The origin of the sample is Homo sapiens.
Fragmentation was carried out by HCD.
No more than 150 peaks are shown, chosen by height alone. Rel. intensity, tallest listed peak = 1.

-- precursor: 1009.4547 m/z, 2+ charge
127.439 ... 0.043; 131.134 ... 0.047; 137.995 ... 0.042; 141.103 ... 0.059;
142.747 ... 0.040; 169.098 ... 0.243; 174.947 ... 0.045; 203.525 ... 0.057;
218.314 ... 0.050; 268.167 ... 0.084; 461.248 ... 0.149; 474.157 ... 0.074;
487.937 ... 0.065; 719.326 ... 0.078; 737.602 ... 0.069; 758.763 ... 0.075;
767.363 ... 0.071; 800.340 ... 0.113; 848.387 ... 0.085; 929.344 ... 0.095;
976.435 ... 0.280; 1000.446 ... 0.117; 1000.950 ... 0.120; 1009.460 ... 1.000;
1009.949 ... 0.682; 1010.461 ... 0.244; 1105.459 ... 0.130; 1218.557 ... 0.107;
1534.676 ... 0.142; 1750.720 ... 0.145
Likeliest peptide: PAVSENSDLEQEEESAQR, probability 99%
Chemical formula: C80H128N24O37 | Calculated monoisotopic mass: 2016.8872 Da | Bonds covered: 9 of 17 | Source protein: Uncharacterized protein C19orf44 (C19orf44, Q9H6X5) | Organism: Homo sapiens
Fragment annotation:
141.10,a(2)
169.10,b(2)
268.17,b(3)
461.25,y(4)
719.33,y(6)
800.34,b(8)
848.39,y(7)
976.44,y(8)
1000.45,p-H2O++
1000.95,p-H2O++ M+1
1105.46,y(9)
1218.56,y(10)
1534.68,y(13)
1750.72,y(15)